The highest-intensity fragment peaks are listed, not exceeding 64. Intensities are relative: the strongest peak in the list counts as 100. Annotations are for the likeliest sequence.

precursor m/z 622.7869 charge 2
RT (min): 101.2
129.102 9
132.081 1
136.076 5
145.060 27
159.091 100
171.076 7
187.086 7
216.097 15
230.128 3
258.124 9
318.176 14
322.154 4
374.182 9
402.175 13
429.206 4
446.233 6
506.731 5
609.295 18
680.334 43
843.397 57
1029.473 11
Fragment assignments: 318.176 [y(3)+ +GNK]; 446.233 [y(4)+ +Q]; 609.295 [y(5)+ +Y]; 680.334 [y(6)+ +A]; 843.397 [y(7)+ +Y]; 1029.473 [y(8)+ +W]; 145.060 [b(2)+ +SG]; 216.097 [b(3)+ +A]; 402.175 [b(4)+ +W]; 129.102 [y(1)-H2O+]; 429.206 [y(4)-NH3+]; 506.731 [y(8)-NH3++]; 374.182 [a(4)+]; 230.128 [int. AW-CO]; 258.124 [int. AW]; 136.076 [imm(Y)]; 159.091 [imm(W)]
Call: SGAWYAYQGNK
Confidence: 0.99
Chemical formula: C57H77N15O17
Calculated mass: 1243.5622 Da
Mass error: -2.4 ppm
Matched intensity: 95%
Bond coverage: 7 of 10
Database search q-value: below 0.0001
Protein's organism: Pseudomonas putida
Stretches of unproven order: S1-G2, G9-K11

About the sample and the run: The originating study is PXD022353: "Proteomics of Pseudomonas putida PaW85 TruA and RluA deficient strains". Biological source: Pseudomonas putida KT2440. The sample: strain: PaW85 (KT2440 isogenic); material: whole cells; genotype: rluA deletion; medium: M9 glucose + casamino acids; time: mid-log phase. The proteins had been digested by trypsin. MS instrument: LTQ Orbitrap XL.